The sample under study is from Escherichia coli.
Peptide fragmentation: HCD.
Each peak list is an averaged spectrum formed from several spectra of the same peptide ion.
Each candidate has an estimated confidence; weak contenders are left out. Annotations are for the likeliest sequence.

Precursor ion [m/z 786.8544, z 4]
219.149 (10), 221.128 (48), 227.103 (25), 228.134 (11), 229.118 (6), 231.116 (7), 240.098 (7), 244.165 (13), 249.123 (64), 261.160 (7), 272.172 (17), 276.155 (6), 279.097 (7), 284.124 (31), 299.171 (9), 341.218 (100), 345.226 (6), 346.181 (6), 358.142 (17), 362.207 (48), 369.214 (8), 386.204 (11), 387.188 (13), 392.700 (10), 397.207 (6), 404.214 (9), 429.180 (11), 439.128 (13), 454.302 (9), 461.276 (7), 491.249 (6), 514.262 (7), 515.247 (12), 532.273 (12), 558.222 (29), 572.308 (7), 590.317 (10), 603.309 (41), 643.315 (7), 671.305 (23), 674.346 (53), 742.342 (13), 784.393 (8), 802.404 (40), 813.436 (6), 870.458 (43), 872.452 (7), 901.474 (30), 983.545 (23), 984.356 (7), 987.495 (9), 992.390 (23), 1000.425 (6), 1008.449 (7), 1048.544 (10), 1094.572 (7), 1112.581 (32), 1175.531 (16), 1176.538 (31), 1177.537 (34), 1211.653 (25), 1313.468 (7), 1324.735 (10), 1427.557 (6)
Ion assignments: y6+ 674.346, y5+ 603.309, y7+ 802.404, y8+ 901.474, b5+ 558.222, b2+ 227.103, b6+ 671.305, b16++ 992.390, b3+ 358.142, internal-C[Carbamidomethyl]YD 439.128, b7+ 742.342, y3-NH3+ 387.188, y4-NH3+ 515.247, y4+ 532.273, y3-H2O+ 386.204, b4+ 429.180, y7-H2O++ 392.700, y9+ 1048.544, internal-VQA 299.171, y3+ 404.214, y7-H2O+ 784.393, y10-H2O++ 572.308, a6+ 643.315, y4-H2O+ 514.262, b9+ 1000.425, y2+ 276.155
Top hit: PEMAEIAEEC[Carbamidomethyl]KQEC[Carbamidomethyl]YDLFVQAAQQEK
Estimated probability: 99%
Next best: none
Mods: carbamidomethylation on C10 and carbamidomethylation on C14 | Formula: C133H206N34O48S3 | Explained intensity: 39% | Bonds covered: 16 of 25 | Source protein: Ribonucleoside-diphosphate reductase 1 subunit beta (nrdB, P69924) | Residues: 260-285 | Taxon: Escherichia coli